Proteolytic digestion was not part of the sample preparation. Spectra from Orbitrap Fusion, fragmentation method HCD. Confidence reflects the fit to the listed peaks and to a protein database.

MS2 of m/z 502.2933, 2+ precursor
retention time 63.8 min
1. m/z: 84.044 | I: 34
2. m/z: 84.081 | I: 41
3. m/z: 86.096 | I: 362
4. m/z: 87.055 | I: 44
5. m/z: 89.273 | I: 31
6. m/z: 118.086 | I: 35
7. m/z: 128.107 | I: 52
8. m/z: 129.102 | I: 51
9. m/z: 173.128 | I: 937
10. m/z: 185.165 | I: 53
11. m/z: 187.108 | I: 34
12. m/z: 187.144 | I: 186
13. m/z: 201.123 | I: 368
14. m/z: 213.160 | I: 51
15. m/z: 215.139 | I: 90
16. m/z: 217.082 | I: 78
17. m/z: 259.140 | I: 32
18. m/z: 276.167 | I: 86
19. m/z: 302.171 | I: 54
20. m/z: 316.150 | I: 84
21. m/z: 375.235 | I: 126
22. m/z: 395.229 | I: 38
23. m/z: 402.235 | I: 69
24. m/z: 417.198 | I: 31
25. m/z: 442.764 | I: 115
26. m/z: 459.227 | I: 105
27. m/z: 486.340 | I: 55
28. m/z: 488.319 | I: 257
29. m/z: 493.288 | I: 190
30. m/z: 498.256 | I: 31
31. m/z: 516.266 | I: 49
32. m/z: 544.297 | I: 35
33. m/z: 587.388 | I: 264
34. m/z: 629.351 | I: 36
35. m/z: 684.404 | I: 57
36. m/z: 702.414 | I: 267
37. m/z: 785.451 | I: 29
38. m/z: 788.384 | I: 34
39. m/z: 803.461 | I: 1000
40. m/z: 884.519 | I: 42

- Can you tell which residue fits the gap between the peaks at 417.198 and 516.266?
  Measured gap 99.068 versus residue mass 99.068: a match to valine (V).

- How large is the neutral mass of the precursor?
  That works out to 1002.572 Da: (m/z − 1.00728) × 2.

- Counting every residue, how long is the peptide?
  9 residues.

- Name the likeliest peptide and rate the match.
  #1 SITDVLVRT | 0.99

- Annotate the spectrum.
  86.096	imm(L/I)
173.128	a2
185.165	VL-CO internal
187.144	IT-CO internal
201.123	b2
213.160	VL internal
215.139	IT internal
217.082	TD internal
259.140	y2-NH3
276.167	y2
302.171	b3
316.150	TDV internal
375.235	y3
402.235	y7 2+
417.198	b4
442.764	b8 2+
488.319	y4
493.288	prec-H2O 2+
498.256	b5-H2O
516.266	b5
587.388	y5
629.351	b6
684.404	y6-H2O
702.414	y6
785.451	y7-H2O
803.461	y7
884.519	b8

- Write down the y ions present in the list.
  y2, y3, y4, y5, y6 and y7.

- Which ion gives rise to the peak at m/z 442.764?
  m/z 442.764 corresponds to b8 2+, i.e. the first 8 residues (SITDVLVR), charge 2+.

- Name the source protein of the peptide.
  Induced myeloid leukemia cell differentiation protein Mcl-1 (MCL1, Q07820), residues 293 to 301.

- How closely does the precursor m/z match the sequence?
  Calculated m/z: 502.2928; error: +1.1 ppm.